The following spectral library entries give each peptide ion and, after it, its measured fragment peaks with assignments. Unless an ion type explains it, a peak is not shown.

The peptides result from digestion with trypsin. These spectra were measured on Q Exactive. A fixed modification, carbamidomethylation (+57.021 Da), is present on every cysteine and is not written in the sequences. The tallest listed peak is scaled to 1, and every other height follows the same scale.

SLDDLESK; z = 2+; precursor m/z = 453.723
84.045 (0.101) "immonium E-H2O";
84.081 (0.125) "immonium K-NH3";
86.097 (0.453) "immonium L/I";
88.040 (0.046) "immonium D";
102.055 (0.052) "immonium E";
129.102 (0.153) "y1-H2O";
130.086 (0.067) "y1-NH3";
147.112 (0.141) "y1";
173.128 (1.000) "a2";
201.123 (0.163) "b2";
234.145 (0.166) "y2";
316.149 (0.019) "b3";
344.144 (0.018) "internal-LDD";
345.176 (0.022) "y3-H2O";
363.188 (0.022) "y3";
476.271 (0.043) "y4";
591.299 (0.027) "y5";
706.323 (0.309) "y6"
P(correct): 0.99

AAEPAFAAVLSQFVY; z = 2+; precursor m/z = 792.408
115.087 (0.069) "a2";
120.081 (1.000) "immonium F";
136.076 (0.220) "immonium Y";
143.082 (0.398) "b2";
169.098 (0.070) "internal-PA";
182.081 (0.104) "y1";
198.087 (0.055) "internal-SQ-H2O";
216.099 (0.262) "internal-SQ";
219.150 (0.234) "internal-FV-CO";
247.146 (0.098) "internal-FV";
272.124 (0.269) "b3";
281.150 (0.302) "y2";
316.166 (0.087) "internal-PAF";
363.170 (0.090) "internal-SQF";
387.205 (0.217) "internal-PAFA";
458.241 (0.082) "internal-PAFAA";
557.310 (0.310) "internal-PAFAAV";
587.286 (0.112) "b6";
658.315 (0.075) "b7";
729.357 (0.127) "b8";
828.435 (0.254) "b9";
941.500 (0.121) "b10";
1303.684 (0.090) "b13"
P(correct): 0.99

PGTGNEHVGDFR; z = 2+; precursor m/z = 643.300
155.082 (0.088) "b2";
175.119 (0.170) "y1";
256.131 (0.053) "b3";
272.126 (0.056) "internal-VGD";
322.188 (1.000) "y2";
494.241 (0.065) "y4";
730.366 (0.083) "y6";
964.417 (0.178) "b10"
P(correct): 0.99